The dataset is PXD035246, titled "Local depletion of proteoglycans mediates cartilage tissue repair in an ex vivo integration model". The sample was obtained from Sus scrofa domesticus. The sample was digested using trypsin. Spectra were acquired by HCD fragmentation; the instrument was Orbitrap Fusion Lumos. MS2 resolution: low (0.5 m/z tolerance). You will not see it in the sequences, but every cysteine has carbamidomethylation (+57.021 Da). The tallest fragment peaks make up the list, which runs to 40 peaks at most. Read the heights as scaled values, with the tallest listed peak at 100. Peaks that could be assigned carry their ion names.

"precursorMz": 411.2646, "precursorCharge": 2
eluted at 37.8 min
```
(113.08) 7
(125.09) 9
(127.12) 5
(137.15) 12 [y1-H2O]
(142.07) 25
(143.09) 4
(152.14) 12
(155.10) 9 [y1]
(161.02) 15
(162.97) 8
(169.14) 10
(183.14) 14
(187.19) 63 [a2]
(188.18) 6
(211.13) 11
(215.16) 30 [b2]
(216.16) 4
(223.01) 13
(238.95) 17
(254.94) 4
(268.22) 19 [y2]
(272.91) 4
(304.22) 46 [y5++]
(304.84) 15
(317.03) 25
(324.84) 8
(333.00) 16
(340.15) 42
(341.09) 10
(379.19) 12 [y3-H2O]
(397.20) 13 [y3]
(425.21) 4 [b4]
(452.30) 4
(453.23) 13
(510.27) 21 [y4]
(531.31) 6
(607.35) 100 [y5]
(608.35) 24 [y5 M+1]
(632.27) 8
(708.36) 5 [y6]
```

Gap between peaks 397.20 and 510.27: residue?
Gap 113.07: leucine or isoleucine (L/I), residue mass 113.08.

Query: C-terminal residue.
Lysine (K).

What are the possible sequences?
LTPLEIK(+8.01)
Confidence: 99%

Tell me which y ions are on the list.
y1, y2, y3, y4, y5 and y6.

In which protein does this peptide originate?
3'-phosphoadenosine 5'-phosphosulfate synthase 2 (PAPSS2, A0A4X1V5P4), residues 393 to 399 (shared; other genes: 3).

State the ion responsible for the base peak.
m/z 607.35 is due to y5, that is, the last 5 residues (PLEIK), charge 1+.

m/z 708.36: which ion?
The peak at m/z 708.36 is y6: the last 6 residues (TPLEIK), charge 1+.